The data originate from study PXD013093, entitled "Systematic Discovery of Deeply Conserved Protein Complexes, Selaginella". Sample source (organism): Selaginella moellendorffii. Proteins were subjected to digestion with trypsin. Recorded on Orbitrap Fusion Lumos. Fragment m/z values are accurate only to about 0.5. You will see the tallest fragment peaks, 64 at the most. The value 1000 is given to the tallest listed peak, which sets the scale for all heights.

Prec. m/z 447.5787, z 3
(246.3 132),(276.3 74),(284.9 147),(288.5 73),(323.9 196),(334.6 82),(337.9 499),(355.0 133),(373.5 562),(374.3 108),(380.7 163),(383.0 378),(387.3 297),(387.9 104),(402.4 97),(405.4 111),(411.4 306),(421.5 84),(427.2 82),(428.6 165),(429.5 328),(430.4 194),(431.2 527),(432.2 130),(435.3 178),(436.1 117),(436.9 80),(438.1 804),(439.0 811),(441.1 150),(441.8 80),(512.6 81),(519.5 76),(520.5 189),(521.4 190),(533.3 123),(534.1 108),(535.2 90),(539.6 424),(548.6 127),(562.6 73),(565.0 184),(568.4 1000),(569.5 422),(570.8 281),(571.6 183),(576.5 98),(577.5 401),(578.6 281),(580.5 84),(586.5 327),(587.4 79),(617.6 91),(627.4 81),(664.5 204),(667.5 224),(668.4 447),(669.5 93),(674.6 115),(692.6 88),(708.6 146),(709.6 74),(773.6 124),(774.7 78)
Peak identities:
- y2, 276.3
- b7^2, 337.9
- y6^2, 383.0
- b8^2 or y3-H2O, 387.3
- y3, 405.4
- y7^2, 411.4
- b4, 421.5
- b5, 520.5
- y10^2, 565.0
- y4, 568.4
- y4 13C, 569.5
- b6, 577.5
- y5, 667.5
- b7, 674.6
- b8, 773.6
- b8 13C, 774.7
Assignment: VIHAVGPVYEEK (prob. 0.99)
Modifications: none
Formula: C62H97N15O18
Theoretical neutral mass: 1339.7136 Da
Precursor mass error: +0.5 ppm
Matched intensity: 33%
Backbone bonds with an ion: 8 of 11
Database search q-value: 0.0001
Measured neutral mass: 1339.714 Da
Residues whose order the peaks leave open: V1-I2, H3-A4, E11-K12